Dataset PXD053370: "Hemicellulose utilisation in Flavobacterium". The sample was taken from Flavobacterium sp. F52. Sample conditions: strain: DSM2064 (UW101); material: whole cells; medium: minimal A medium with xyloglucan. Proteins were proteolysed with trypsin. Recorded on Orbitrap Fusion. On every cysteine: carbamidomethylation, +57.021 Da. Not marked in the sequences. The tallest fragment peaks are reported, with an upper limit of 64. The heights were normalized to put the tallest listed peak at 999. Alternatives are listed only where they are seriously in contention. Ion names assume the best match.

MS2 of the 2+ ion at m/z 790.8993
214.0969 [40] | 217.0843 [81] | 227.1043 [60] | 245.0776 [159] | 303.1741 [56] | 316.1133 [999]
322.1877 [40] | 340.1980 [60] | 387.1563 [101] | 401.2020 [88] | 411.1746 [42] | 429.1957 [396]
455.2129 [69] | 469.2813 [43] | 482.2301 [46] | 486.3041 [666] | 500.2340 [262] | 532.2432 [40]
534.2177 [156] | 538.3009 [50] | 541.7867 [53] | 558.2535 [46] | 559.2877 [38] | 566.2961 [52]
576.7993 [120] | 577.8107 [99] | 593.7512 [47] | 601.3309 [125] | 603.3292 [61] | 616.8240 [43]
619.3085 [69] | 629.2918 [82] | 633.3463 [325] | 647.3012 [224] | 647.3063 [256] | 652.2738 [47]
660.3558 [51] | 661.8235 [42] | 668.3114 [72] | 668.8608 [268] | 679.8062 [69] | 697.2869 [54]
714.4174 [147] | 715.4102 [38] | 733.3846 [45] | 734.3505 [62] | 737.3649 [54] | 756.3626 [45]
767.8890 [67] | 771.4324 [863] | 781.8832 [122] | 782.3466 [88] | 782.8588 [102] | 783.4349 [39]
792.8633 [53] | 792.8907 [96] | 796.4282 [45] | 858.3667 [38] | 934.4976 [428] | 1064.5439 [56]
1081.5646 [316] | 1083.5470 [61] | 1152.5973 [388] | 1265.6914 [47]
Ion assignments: y4 (486.30), y5 (601.33), y6 (714.42), y7 (771.43), y8 (934.50), y9 (1081.56), y10 (1152.60), y10²⁺ (576.80), y11 (1265.69), y11²⁺ (633.35), y12²⁺ (668.86), y13²⁺ (733.38), b2 (245.08), b3 (316.11), b4 (429.20), b5 (500.23), b6 (647.30), y4-NH3 (469.28), y9-NH3 (1064.54), y12-NH3²⁺ (660.36), b5-H2O (482.23), b6-H2O (629.29), a2 (217.08), a4 (401.20), a6 (619.31), precursor-H2O²⁺ (781.88), internal PNK (340.20)
Candidate: DEAIAFYGLDPNKK
Est. probability: 0.99
PTMs: none
Calculated mass: 1579.7882 Da
Precursor error: -2.6 ppm
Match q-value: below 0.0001
Source protein: UDP-N-acetylglucosamine--N-acetylmuramyl-(pentapeptide) pyrophosphoryl-undecaprenol N-acetylglucosamine transferase (murG, A0A444W1I2)
Protein positions: 179-192
Precursor neutral mass: 1579.784 Da
Residues whose order the peaks leave open: P11-K14